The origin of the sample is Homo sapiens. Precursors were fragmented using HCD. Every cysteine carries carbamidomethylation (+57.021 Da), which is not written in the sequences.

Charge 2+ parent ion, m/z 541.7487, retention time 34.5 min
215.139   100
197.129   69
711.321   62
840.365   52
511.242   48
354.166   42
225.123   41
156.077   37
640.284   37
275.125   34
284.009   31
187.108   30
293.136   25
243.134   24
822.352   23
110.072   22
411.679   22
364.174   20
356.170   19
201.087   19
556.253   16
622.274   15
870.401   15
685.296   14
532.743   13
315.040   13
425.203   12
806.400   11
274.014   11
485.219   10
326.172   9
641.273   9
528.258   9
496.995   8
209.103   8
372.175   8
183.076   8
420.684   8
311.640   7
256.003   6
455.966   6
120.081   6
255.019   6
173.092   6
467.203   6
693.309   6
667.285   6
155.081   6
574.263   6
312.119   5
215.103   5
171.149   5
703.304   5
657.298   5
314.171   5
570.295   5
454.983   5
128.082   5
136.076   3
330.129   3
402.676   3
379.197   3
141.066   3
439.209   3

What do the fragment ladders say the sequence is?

Neutral precursor mass: 1081.483 Da, from m/z 541.7487 at charge 2+.

y ladder from the C-terminus, baseline water + proton = 19.018:
y1 156.077: +137.059 = H
y2 293.136: +137.059 = H
y3 364.174: +71.038 = A
y4 511.242: +147.068 = F
y5 640.284: +129.042 = E
y6 711.321: +71.037 = A
y7 840.365: +129.044 = E
Step from the last y ion to MH+: 242.13 = possibly E + L/I, or K + N

Start at 1.007 (a proton) and follow the b series from the N-terminus:
b2 243.134: +242.127 = possibly E + L/I, or K + N
b3 372.175: +129.041 = E

Partial sequence: {242.127}EAEFAHH.

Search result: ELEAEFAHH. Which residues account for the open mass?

EL accounts for the 242.127 gap (calc. 242.127).
The peptide's calculated mass is 1081.483 Da.

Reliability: firm, 99%
Assigned peaks: imm. H = 110.072, imm. F = 120.081, y1 = 156.077, internal EA-CO = 173.092, internal EA-H2O = 183.076, internal EA = 201.087, internal AH = 209.103, a2 = 215.139, b2-H2O = 225.123, b2 = 243.134, y2-H2O = 275.125, y2 = 293.136, y5-H2O++ = 311.640, internal EAE-H2O = 312.119, internal LEA = 314.171, internal EAE = 330.129, b3-H2O = 354.166, internal FAH = 356.170, y3 = 364.174, b3 = 372.175, y7-H2O++ = 411.679, y7++ = 420.684, b4-H2O = 425.203, y4 = 511.242, precursor-H2O++ = 532.743, y5-H2O = 622.274, y5 = 640.284, y6-H2O = 693.309, y6 = 711.321, y7-H2O = 822.352, y7 = 840.365